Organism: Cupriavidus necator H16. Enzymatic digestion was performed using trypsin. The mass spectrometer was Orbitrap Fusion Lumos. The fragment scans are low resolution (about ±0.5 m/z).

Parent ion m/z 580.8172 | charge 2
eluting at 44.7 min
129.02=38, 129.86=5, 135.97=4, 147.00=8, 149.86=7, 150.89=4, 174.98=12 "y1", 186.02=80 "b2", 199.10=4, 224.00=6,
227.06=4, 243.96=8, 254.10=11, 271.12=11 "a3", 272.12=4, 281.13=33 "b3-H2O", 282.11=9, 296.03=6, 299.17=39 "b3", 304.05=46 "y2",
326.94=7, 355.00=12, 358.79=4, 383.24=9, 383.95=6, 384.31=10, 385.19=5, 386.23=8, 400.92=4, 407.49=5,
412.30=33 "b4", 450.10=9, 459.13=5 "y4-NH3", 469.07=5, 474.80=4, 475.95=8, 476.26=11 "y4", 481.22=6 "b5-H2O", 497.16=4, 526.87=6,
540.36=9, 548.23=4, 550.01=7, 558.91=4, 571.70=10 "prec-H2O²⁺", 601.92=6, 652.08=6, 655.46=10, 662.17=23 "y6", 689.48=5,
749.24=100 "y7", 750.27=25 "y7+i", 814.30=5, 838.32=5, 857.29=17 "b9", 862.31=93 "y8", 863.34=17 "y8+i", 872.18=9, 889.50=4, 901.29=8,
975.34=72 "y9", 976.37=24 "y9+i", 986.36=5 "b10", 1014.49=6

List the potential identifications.
GKIISSVGDER
Certainty: firm, 99%
Next best: n/a